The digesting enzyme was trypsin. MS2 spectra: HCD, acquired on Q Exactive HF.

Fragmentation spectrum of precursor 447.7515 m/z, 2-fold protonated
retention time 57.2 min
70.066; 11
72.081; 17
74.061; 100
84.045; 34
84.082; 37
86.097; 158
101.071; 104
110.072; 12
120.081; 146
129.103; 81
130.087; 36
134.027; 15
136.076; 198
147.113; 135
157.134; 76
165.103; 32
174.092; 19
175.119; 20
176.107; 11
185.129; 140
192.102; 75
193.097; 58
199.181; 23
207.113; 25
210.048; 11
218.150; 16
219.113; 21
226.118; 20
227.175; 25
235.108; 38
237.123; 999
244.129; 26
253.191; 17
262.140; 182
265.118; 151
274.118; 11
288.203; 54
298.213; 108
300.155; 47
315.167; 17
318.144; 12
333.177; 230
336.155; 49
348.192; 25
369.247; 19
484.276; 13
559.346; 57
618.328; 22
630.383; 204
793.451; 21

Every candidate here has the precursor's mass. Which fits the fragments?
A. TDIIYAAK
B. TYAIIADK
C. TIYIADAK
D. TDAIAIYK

(B)

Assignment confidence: 0.99
Assigned peaks:
| m/z | ion |
|---|---|
| 147.113 | y1 |
| 262.140 | y2 |
| 333.177 | y3 |
| 559.346 | y5 |
| 630.383 | y6 |
| 793.451 | y7 |
| 265.118 | b2 |
| 336.155 | b3 |
| 129.103 | y1-H2O |
| 130.087 | y1-NH3 |
| 244.129 | y2-H2O |
| 315.167 | y3-H2O |
| 318.144 | b3-H2O |
| 74.061 | a1 |
| 237.123 | a2 |
| 157.134 | int. AI-CO |
| 185.129 | int. AI |
| 199.181 | int. II-CO |
| 207.113 | int. YA-CO |
| 227.175 | int. II |
| 235.108 | int. YA |
| 298.213 | int. AII |
| 300.155 | int. IAD |
| 348.192 | int. YAI |
| 369.247 | int. AIIA |
| 84.082 | K-NH3 immonium |
| 86.097 | L/I immonium |
| 136.076 | Y immonium |